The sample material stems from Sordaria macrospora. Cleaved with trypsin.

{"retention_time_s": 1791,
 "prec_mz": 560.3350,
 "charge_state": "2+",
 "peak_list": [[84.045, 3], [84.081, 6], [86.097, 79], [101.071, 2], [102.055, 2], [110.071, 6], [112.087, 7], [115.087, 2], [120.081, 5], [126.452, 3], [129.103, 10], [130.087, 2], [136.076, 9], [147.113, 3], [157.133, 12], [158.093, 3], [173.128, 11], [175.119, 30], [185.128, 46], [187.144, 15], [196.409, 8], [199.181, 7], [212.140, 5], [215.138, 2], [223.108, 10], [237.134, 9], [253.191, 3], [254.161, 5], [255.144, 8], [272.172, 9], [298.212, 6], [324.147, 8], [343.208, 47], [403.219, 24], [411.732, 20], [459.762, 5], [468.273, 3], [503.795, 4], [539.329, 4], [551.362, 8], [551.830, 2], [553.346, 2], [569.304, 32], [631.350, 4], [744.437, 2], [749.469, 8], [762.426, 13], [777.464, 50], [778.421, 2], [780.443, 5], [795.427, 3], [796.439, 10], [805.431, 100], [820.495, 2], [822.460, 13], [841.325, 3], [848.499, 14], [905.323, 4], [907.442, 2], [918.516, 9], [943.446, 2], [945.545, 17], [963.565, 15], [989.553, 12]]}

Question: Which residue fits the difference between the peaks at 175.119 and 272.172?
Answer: Observed difference: 97.053. Matching residue: proline (P). Residue mass: 97.053.

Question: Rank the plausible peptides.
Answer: IAIPRPEAPR (confident, 99%)

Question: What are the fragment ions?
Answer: [(805.43, "y7-NH3"), (86.10, "L/I immonium"), (777.46, "b7"), (343.21, "y3"), (185.13, "b2"), (569.30, "y5"), (175.12, "y1"), (403.22, "y7-NH3++"), (411.73, "y7++"), (945.55, "b9"), (848.50, "b8"), (822.46, "y7"), (157.13, "a2"), (989.55, "y9-NH3"), (918.52, "y8-NH3"), (272.17, "y2"), (551.36, "b5"), (749.47, "a7"), (255.14, "y2-NH3"), (112.09, "R-NH3 immonium"), (298.21, "b3"), (459.76, "y8-NH3++"), (254.16, "y2-H2O"), (503.80, "y9++"), (468.27, "y8++"), (158.09, "y1-NH3"), (84.05, "E-H2O immonium"), (102.06, "E immonium")]

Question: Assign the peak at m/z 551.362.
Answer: What appears at m/z 551.362 is b5, namely the first 5 residues (IAIPR), charge 1+.

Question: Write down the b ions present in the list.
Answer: b2, b3, b5, b7, b8 and b9.